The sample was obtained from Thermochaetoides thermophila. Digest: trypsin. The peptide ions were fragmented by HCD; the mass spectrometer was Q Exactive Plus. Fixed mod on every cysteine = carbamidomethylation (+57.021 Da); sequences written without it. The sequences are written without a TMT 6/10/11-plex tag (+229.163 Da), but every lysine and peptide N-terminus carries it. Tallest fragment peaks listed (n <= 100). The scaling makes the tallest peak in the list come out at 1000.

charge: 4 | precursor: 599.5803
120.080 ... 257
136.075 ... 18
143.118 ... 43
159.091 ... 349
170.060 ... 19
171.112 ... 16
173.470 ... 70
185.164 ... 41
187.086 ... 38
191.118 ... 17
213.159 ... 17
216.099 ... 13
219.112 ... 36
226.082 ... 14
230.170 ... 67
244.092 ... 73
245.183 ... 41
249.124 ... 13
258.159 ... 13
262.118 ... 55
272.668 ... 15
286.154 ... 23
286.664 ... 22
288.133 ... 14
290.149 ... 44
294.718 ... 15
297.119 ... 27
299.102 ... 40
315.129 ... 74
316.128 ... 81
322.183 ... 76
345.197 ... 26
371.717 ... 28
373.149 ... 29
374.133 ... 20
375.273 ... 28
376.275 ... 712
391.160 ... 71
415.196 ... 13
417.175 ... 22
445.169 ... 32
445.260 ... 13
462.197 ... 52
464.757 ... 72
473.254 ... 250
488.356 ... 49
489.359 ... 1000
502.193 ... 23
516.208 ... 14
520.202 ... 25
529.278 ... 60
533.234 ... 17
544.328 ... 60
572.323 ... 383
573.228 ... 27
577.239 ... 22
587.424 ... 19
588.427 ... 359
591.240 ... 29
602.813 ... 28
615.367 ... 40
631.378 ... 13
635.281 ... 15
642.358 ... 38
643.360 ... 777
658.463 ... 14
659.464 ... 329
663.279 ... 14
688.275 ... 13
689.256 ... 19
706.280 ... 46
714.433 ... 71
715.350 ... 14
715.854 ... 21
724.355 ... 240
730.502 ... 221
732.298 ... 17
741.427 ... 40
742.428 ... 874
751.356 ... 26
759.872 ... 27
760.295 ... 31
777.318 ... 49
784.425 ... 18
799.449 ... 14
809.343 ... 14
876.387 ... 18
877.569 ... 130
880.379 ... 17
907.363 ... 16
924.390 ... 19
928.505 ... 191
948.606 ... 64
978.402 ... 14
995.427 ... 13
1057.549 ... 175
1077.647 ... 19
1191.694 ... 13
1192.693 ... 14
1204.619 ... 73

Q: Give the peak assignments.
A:
376.275 → y1 +K
489.359 → y2 +I
245.183 → y2^2+
588.427 → y3 +V
294.718 → y3^2+
659.464 → y4 +A
730.502 → y5 +A
877.569 → y6 +F
948.606 → y7 +A
1077.647 → y8 +E
1191.694 → y9 +N
345.197 → b1 +D
473.254 → b2 +Q
572.323 → b3 +V
643.360 → b4 +A
742.428 → b5 +V
928.505 → b6 +W
1057.549 → b7 +E
1204.619 → b8 +F
445.260 → a2
544.328 → a3
615.367 → a4
714.433 → a5
143.118 → int(VA-CO)
171.112 → int(VA)
185.164 → int(VI-CO)
191.118 → int(AF-CO)
213.159 → int(VI)
216.099 → int(NE-CO)
219.112 → int(AF)
226.082 → int(NE-H2O)
244.092 → int(NE)
258.159 → int(VW-CO)
262.118 → int(FN)
286.154 → int(VW)
288.133 → int(WE-CO)
290.149 → int(AFA)
297.119 → int(NEA-H2O)
315.129 → int(NEA)
316.128 → int(WE)
373.149 → int(EFN-H2O)
391.160 → int(EFN)
415.196 → int(VWE)
462.197 → int(FNEA)
520.202 → int(EFNE)
577.239 → int(WEFN)
120.080 → imm(F)
159.091 → imm(W)
230.170 → intact tag
1192.693 → y9 M+1

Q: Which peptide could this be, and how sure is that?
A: DQVAVWEFNEAFAAVIK
Estimated probability: 0.99

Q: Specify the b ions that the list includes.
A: b1, b2, b3, b4, b5, b6, b7 and b8.

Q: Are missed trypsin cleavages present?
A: No.

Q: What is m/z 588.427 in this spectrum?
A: The signal at m/z 588.427 is annotated y3: the last 3 residues (VIK), charge 1+.

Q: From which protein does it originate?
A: acetyl-CoA C-acetyltransferase (CTHT_0034340, G0S665, Chaetomium thermophilum), residues 343 to 359.